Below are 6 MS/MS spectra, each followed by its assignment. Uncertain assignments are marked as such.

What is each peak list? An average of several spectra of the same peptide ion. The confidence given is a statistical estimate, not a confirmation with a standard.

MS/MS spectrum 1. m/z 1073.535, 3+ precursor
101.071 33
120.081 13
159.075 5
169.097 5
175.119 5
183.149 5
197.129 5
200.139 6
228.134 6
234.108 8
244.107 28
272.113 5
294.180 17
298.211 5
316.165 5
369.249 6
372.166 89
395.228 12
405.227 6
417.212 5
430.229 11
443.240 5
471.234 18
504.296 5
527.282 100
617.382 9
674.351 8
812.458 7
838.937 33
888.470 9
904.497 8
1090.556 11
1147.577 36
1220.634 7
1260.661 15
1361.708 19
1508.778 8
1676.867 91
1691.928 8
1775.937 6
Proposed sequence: LLAAVN[Deamidated]QTLVSFDHSLTDGDEVAFFPPVTGG (0.90)
Monoisotopic mass: 3217.5819 Da | Stretches of unproven order: L1-A3, V5-T8, L9-F24, P27-V28, T29-G31
Fragment annotation:
101.071 33 immonium Q
120.081 13 immonium F
159.075 5 unknown
169.097 5 unknown
175.119 5 unknown
183.149 5 unknown
197.129 5 unknown
200.139 6 unknown
228.134 6 unknown
234.108 8 y3+
244.107 28 unknown
272.113 5 unknown
294.180 17 int. PPV
298.211 5 b3+
316.165 5 unknown
369.249 6 b4+
372.166 89 unknown
395.228 12 int. PPVT
405.227 6 unknown
417.212 5 unknown
430.229 11 y5+
443.240 5 unknown
471.234 18 unknown
504.296 5 unknown
527.282 100 y6+
617.382 9 unknown
674.351 8 y7+
812.458 7 b8+
838.937 33 unknown
888.470 9 unknown
904.497 8 unknown
1090.556 11 unknown
1147.577 36 unknown
1220.634 7 unknown
1260.661 15 unknown
1361.708 19 unknown
1508.778 8 unknown
1676.867 91 unknown
1691.928 8 unknown
1775.937 6 unknown

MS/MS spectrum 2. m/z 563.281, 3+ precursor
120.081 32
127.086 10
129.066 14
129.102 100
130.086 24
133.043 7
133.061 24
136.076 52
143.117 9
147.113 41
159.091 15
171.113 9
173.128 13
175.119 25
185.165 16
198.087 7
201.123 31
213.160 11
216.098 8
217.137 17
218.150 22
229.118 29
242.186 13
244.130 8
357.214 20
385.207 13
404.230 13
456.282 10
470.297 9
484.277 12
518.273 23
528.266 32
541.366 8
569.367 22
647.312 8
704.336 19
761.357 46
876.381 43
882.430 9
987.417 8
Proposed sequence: LKDLVN[Deamidated]QDGGENWAK (0.99)
Monoisotopic mass: 1686.8213 Da | Source protein: Fumarate reductase flavoprotein subunit (frdA, P00363) | Stretches of unproven order: L1-K2, N6-Q7
Fragment annotation:
120.081 32 unknown
127.086 10 unknown
129.066 14 unknown
129.102 100 y1-H2O+
130.086 24 y1-NH3+
133.043 7 unknown
133.061 24 unknown
136.076 52 unknown
143.117 9 unknown
147.113 41 y1+
159.091 15 immonium W
171.113 9 unknown
173.128 13 unknown
175.119 25 unknown
185.165 16 int. LV-CO
198.087 7 unknown
201.123 31 y2-NH3+
213.160 11 int. LV
216.098 8 unknown
217.137 17 unknown
218.150 22 y2+
229.118 29 int. DL
242.186 13 b2+
244.130 8 int. KD
357.214 20 b3+
385.207 13 unknown
404.230 13 y3+
456.282 10 int. KDLV
470.297 9 b4+
484.277 12 unknown
518.273 23 y4+
528.266 32 unknown
541.366 8 a5+
569.367 22 b5+
647.312 8 y5+
704.336 19 y6+
761.357 46 y7+
876.381 43 y8+
882.430 9 unknown
987.417 8 y9-NH3+

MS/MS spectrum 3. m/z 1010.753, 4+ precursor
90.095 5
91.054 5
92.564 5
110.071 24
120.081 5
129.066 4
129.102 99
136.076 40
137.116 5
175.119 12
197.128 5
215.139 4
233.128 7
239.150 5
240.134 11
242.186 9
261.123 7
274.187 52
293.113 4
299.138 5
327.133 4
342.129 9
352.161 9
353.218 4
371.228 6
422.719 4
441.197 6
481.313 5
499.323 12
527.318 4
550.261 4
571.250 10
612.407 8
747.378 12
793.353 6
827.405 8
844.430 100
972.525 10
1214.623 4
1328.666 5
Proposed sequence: LKKEIPDEVHVDPYLCTYYYEINNQKPPFNDVR (0.90)
Monoisotopic mass: 4038.9826 Da | Source protein: Periplasmic oligopeptide-binding protein OppA (oppA, P23843) | Stretches of unproven order: L1-K2, K3-E4, P6-I22, N24-Q25, P28-D31
Fragment annotation:
90.095 5 unknown
91.054 5 unknown
92.564 5 unknown
110.071 24 immonium H
120.081 5 immonium F
129.066 4 unknown
129.102 99 unknown
136.076 40 immonium Y
137.116 5 unknown
175.119 12 y1+
197.128 5 unknown
215.139 4 unknown
233.128 7 int. PY-CO
239.150 5 unknown
240.134 11 unknown
242.186 9 b2+
261.123 7 int. PY
274.187 52 y2+
293.113 4 int. YE
299.138 5 int. YY-CO
327.133 4 int. YY
342.129 9 int. PDE
352.161 9 int. HVD
353.218 4 int. KEI-H2O
371.228 6 int. KEI
422.719 4 y7++
441.197 6 int. PDEV
481.313 5 b4-H2O+
499.323 12 b4+
527.318 4 unknown
550.261 4 unknown
571.250 10 int. PPFND
612.407 8 b5+
747.378 12 y6+
793.353 6 unknown
827.405 8 y7-NH3+
844.430 100 y7+
972.525 10 y8+
1214.623 4 y10+
1328.666 5 y11+

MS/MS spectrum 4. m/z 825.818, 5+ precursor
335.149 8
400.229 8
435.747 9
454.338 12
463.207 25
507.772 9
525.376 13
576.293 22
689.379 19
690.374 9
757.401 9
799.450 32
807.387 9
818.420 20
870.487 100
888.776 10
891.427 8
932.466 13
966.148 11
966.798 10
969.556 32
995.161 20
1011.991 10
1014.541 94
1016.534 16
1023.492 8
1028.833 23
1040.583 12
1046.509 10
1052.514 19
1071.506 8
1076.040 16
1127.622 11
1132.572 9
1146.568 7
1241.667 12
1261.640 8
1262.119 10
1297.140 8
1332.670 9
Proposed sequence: KIIVAC[Carbamidomethyl]GGAVATSTMAAEEIKELC[Carbamidomethyl]QN[Deamidated]HNIPVELIQC[Carbamidomethyl]R (0.75) / KIIVAC[Carbamidomethyl]GGAVATSTMAAEEIKELC[Carbamidomethyl]QNHN[Deamidated]IPVELIQC[Carbamidomethyl]R (0.15)
Localization is not certain.
Source protein: PTS system galactitol-specific EIIB component (gatB, P37188)
Fragment annotation, assuming the first:
335.149 8 y2+
400.229 8 b8++
435.747 9 b9++
454.338 12 b4+
463.207 25 y3+
507.772 9 y8++
525.376 13 b5+
576.293 22 y4+
689.379 19 y5+
690.374 9 y5+ isotope
757.401 9 b16-H2O++
799.450 32 b8+
807.387 9 unknown
818.420 20 y6+
870.487 100 b9+
888.776 10 unknown
891.427 8 y14++
932.466 13 unknown
966.148 11 unknown
966.798 10 unknown
969.556 32 b10+
995.161 20 unknown
1011.991 10 unknown
1014.541 94 y8+
1016.534 16 unknown
1023.492 8 unknown
1028.833 23 unknown
1040.583 12 b11+
1046.509 10 unknown
1052.514 19 unknown
1071.506 8 unknown
1076.040 16 unknown
1127.622 11 y9+
1132.572 9 unknown
1146.568 7 unknown
1241.667 12 y10+
1261.640 8 unknown
1262.119 10 y20++
1297.140 8 unknown
1332.670 9 unknown

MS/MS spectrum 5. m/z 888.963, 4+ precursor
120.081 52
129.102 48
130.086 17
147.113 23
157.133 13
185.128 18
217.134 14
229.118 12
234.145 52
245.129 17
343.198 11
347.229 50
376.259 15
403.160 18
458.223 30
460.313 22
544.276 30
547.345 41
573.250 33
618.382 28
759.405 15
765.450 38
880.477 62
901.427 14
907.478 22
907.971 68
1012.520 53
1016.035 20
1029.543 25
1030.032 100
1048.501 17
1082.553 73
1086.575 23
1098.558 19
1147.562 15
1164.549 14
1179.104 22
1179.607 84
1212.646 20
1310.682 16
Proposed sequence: KVDDN[Deamidated]TVQFVLTRPEAPFLADLAMDFASILSK (0.99)
Monoisotopic mass: 3551.8222 Da | Source protein: Dipeptide-binding protein (dppA, P23847) | Stretches of unproven order: K1-D3, T6-Q8, L11-R13, P14-A16, P17-F18, A20-D21, A23-M24
Fragment annotation:
120.081 52 immonium F
129.102 48 y1-H2O+
130.086 17 y1-NH3+
147.113 23 y1+
157.133 13 int. LA-CO
185.128 18 int. LA
217.134 14 int. PF-CO
229.118 12 int. DL
234.145 52 y2+
245.129 17 int. PF
343.198 11 b3+
347.229 50 y3+
376.259 15 unknown
403.160 18 unknown
458.223 30 b4+
460.313 22 y4+
544.276 30 int. PFLAD
547.345 41 y5+
573.250 33 b5+
618.382 28 y6+
759.405 15 b13++
765.450 38 y7+
880.477 62 y8+
901.427 14 b8+
907.478 22 unknown
907.971 68 b16++
1012.520 53 unknown
1016.035 20 unknown
1029.543 25 unknown
1030.032 100 b18++
1048.501 17 b9+
1082.553 73 y10+
1086.575 23 b19++
1098.558 19 unknown
1147.562 15 b10+
1164.549 14 unknown
1179.104 22 unknown
1179.607 84 b21++
1212.646 20 unknown
1310.682 16 unknown

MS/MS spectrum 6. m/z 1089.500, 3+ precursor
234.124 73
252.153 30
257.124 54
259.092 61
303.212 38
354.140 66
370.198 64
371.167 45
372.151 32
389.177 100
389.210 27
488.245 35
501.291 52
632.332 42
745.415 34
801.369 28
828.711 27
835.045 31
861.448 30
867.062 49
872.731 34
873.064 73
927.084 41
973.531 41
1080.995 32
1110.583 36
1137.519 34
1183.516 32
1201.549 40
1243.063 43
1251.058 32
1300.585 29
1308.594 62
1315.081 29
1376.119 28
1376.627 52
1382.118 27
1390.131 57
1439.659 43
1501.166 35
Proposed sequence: LHHIMLDIHHAC[Carbamidomethyl]VEHGGEGEQTNYVQGAN (0.90)
Monoisotopic mass: 3265.4782 Da | Source protein: NADP-specific glutamate dehydrogenase (gdhA, P00370) | Stretches of unproven order: L1-I4, D7-I8, H10-N23, Q26-N29
Fragment annotation:
234.124 73 unknown
252.153 30 unknown
257.124 54 int. QGA
259.092 61 unknown
303.212 38 unknown
354.140 66 unknown
370.198 64 b3-H2O+
371.167 45 y4-H2O+
372.151 32 y4-NH3+
389.177 100 y4+
389.210 27 unknown
488.245 35 y5+
501.291 52 b4+
632.332 42 b5+
745.415 34 b6+
801.369 28 unknown
828.711 27 unknown
835.045 31 unknown
861.448 30 unknown
867.062 49 unknown
872.731 34 unknown
873.064 73 unknown
927.084 41 unknown
973.531 41 b8+
1080.995 32 unknown
1110.583 36 b9+
1137.519 34 unknown
1183.516 32 unknown
1201.549 40 unknown
1243.063 43 b22-NH3++
1251.058 32 unknown
1300.585 29 unknown
1308.594 62 b23++
1315.081 29 unknown
1376.119 28 unknown
1376.627 52 unknown
1382.118 27 unknown
1390.131 57 b24++
1439.659 43 b25++
1501.166 35 unknown

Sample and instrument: Biological source: Escherichia coli. The spectra were recorded with HCD fragmentation.